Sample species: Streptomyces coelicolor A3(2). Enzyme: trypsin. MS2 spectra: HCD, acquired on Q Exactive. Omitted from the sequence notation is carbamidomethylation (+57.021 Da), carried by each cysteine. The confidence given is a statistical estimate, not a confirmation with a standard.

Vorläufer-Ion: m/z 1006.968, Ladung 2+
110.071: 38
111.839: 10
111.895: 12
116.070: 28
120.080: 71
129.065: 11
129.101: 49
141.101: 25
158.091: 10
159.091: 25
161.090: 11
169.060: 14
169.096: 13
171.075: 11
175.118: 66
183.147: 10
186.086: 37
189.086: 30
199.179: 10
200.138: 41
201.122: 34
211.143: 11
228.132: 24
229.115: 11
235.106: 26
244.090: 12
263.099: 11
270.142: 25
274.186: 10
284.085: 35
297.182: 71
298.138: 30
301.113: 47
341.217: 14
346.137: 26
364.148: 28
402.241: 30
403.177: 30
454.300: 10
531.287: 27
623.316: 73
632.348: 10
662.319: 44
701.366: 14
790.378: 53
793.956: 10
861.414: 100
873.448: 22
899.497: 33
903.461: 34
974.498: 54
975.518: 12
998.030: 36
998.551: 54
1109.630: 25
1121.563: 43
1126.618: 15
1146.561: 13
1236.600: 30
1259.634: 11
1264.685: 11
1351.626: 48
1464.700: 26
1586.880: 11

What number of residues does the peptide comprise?
17 residues long.

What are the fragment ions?
y_1: 175.118
y_2: 274.186
y_3: 402.241
y_4: 531.287
y_6: 790.378
y_7: 861.414
y_8: 974.498
y_9: 1121.563
y_10: 1236.600
y_12: 1464.700
b_2: 186.086
b_3: 301.113
b_6: 662.319
b_12: 1351.626
b_2-NH3: 169.060
b_3-NH3: 284.085
a_2: 158.091
int QV-CO: 200.138
int LD-CO: 201.122
int QV: 228.132
int LD: 229.115
int DF-CO: 235.106
int QD: 244.090
int DF: 263.099
int DFT-H2O: 346.137
int DFT: 364.148
F immonium: 120.080

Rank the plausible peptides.
1. GQDFTLDDFLAQMEQVR (prob. 0.99)

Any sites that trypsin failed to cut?
None were missed.

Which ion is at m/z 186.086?
The peak at m/z 186.086 is assigned to b_2, which represents the first 2 residues (GQ), charge 1+.

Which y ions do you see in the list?
y1, y2, y3, y4, y6, y7, y8, y9, y10 and y12.